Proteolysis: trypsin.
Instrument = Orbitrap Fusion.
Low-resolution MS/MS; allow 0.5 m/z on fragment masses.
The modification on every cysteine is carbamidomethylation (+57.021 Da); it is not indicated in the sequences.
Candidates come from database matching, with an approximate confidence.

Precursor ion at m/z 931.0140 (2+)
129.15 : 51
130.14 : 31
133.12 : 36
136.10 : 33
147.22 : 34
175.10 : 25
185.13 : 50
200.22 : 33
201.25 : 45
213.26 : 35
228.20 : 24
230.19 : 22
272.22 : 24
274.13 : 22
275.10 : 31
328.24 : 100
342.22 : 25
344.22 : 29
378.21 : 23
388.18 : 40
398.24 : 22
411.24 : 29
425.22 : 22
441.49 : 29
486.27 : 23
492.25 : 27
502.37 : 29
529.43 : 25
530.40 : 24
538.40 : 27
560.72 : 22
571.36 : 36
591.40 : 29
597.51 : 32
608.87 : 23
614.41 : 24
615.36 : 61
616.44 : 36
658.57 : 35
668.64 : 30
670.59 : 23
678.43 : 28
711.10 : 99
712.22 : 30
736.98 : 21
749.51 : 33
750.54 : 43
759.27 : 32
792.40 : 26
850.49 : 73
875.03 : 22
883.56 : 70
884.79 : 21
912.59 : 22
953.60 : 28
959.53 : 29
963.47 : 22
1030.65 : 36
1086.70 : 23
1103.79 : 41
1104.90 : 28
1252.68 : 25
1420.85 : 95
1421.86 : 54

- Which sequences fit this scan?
  IVDLPGYGYSQAPLLVR
Assignment confidence: almost certain

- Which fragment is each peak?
  imm(Y): 136.10
y1: 175.10
a2: 185.13
b2: 213.26
y2: 274.13
b3: 328.24
b4: 441.49
b5: 538.40
y5: 597.51
y6: 668.64
y13++: 711.10
y8: 883.56
y10-NH3: 1086.70
y10: 1103.79
y10 isotope: 1104.90
y13: 1420.85
y13 isotope: 1421.86

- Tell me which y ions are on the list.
  y1, y2, y5, y6, y8, y10 and y13.

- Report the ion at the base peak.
  Peak m/z 328.24 -> b3: the first 3 residues (IVD), charge 1+.

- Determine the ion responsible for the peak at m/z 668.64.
  The ion observed at m/z 668.64 is y6. It represents the last 6 residues (APLLVR), charge 1+.